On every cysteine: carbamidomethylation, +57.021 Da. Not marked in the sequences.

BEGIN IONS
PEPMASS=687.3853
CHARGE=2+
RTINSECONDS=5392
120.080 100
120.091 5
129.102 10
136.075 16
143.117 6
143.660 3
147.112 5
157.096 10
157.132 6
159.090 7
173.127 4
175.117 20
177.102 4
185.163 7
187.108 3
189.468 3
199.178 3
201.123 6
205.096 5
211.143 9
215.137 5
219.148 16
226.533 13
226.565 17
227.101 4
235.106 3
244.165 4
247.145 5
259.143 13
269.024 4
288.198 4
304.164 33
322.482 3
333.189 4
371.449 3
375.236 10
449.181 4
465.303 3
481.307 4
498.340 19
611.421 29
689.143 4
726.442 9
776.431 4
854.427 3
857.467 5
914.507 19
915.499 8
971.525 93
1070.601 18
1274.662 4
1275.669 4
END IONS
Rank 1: VGFVGGMDIPLIR (99%)
Mods: none | Molecular formula: C63H104N16O16S | Matched intensity: 64% | Bond coverage: 9 of 12 | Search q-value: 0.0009 | Neutral mass: 1372.756 Da | Order taken from the database: V1-G2, G6-M7, P10-L11
Ion assignments:
imm F	120.080
a2	129.102
b2	157.096
y1	175.117
int(GF-28)	177.102
int(GF)	205.096
int(IP)	211.143
y2	288.198
b3	304.164
y4-17	481.307
y4	498.340
y5	611.421
y6	726.442
y8	914.507
y9	971.525
y10	1070.601

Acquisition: The proteins underwent trypsin digestion. Which instrument and fragmentation? Orbitrap Exploris 480 and HCD.